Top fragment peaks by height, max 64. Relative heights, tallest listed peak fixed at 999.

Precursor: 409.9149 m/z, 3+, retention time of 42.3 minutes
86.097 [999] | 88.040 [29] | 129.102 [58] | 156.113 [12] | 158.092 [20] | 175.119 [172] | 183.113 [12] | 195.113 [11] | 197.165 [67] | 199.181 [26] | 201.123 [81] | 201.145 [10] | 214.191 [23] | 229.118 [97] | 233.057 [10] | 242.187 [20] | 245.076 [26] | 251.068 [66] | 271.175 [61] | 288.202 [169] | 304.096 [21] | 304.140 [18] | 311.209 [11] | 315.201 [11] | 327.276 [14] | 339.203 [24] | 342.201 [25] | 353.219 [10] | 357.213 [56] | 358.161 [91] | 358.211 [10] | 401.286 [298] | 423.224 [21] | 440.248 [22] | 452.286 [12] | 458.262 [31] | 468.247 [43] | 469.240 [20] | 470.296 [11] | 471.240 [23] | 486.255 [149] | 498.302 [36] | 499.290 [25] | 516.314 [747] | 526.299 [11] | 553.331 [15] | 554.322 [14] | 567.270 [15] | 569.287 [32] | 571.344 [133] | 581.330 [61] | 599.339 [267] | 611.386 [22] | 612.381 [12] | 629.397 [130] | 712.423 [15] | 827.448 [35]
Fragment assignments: imm. L/I 86.097; imm. D 88.040; y1-NH3+ 158.092; y1+ 175.119; int(LD-CO) 201.123; y3++ 201.145; a2+ 214.191; int(LD) 229.118; b2+ 242.187; int(DE) 245.076; y2-NH3+ 271.175; y2+ 288.202; y5++ 315.201; b3-H2O+ 339.203; int(LLD) 342.201; b3+ 357.213; int(LDE) 358.161; y3+ 401.286; a4+ 458.262; b4-H2O+ 468.247; b4+ 486.255; y4-H2O+ 498.302; y4-NH3+ 499.290; y4+ 516.314; a5+ 571.344; b5-H2O+ 581.330; b5+ 599.339; y5-H2O+ 611.386; y5+ 629.397; b6+ 712.423; b7+ 827.448
Candidate sequences: {"KLDELLDLIR": 0.99}
Theoretical neutral mass: 1226.7234 Da
Precursor error: -0.5 ppm
Bonds covered: 8 of 9
Source protein: Fibrinogen C-terminal domain-containing protein (PMEA_00019399, A0AAU9X9I2)
Position in protein: 50-59
Observed mass: 1226.723 Da
Order not fixed by the main ion series: K1-L2

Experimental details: Sample species: Pocillopora acuta. Conditions of this sample: material: whole larvae (pool of 10); time: planula larva. Enzyme used for proteolysis: trypsin. Spectra were recorded on Q Exactive HF using HCD fragmentation.